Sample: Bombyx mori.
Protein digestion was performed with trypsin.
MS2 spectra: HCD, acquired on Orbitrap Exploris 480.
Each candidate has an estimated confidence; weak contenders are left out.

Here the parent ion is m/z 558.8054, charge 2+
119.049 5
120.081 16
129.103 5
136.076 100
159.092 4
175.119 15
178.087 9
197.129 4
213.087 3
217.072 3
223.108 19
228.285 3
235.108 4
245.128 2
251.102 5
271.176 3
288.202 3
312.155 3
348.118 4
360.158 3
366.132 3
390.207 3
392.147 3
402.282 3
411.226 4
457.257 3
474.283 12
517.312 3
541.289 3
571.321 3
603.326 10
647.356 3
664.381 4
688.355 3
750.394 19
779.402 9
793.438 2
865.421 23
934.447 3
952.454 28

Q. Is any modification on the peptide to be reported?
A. Yes. Mods: cyclisation to pyroglutamate on the N-terminus.

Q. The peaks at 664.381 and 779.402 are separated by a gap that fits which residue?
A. The difference is 115.021, which corresponds to aspartate (D), residue mass 115.027.

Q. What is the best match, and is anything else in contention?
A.
#1 (-17.03)-QIIDFDKVR (secure, 99%)

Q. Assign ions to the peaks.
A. 175.119 is y1 +R; 402.282 is y3 +KV; 517.312 is y4 +D; 664.381 is y5 +F; 779.402 is y6 +D; 390.207 is y6^2; 647.356 is y5-NH3; 197.129 is a2; 120.081 is immonium F
Probably mixed in: YSDFEWLR [z=2] - 251.102 is b2; 288.202 is y2; 366.132 is b3; 474.283 is y3; 603.326 is y4; 750.394 is y5; 865.421 is y6; 952.454 is y7